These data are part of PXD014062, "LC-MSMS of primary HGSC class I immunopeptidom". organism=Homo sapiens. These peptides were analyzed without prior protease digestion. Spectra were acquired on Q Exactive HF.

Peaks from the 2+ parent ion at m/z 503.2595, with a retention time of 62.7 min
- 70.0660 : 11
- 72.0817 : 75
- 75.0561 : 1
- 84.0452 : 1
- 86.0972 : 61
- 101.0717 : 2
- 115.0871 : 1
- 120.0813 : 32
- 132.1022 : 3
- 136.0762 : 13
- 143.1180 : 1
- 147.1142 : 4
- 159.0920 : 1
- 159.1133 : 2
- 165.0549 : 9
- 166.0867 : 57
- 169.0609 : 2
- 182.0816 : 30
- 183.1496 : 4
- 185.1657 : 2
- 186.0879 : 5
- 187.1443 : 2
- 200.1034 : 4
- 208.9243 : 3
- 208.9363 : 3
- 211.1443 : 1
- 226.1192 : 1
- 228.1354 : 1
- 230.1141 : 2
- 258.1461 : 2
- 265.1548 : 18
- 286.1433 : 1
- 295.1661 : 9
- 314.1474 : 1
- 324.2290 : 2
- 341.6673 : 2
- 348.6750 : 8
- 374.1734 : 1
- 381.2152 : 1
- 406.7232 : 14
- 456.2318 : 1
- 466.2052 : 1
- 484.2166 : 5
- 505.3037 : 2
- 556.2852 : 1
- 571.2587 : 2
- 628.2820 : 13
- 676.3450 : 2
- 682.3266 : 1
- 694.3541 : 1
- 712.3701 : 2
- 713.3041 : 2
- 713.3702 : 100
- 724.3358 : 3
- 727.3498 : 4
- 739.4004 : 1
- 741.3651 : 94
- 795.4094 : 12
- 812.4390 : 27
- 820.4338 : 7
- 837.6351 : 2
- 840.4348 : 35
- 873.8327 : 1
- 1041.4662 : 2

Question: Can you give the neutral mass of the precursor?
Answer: The neutral mass is 1004.504 Da, from (m/z − 1.00728) × 2.

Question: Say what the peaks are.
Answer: 72.0817: imm. V | 84.0452: imm. Q-NH3 | 86.0972: imm. L/I | 101.0717: imm. Q | 120.0813: imm. F | 166.0867: y1 | 169.0609: b2-NH3 | 186.0879: b2 | 265.1548: y2 | 456.2318: b4 | 571.2587: b5 | 628.2820: b6 | 713.3702: a7 | 724.3358: b7-NH3 | 741.3651: b7 | 812.4390: a8 | 820.4338: y7 | 840.4348: b8

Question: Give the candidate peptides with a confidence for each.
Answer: GQNRDGIVF, probability 99%

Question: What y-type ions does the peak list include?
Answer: y1, y2 and y7.

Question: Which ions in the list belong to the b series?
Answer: b2, b4, b5, b6, b7 and b8.

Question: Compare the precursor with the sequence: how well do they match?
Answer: A theoretical m/z of 503.2592 puts the error at +0.5 ppm.

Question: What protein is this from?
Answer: NEDD4-binding protein 2-like 2 (N4BP2L2, Q92802), residues 424 to 432.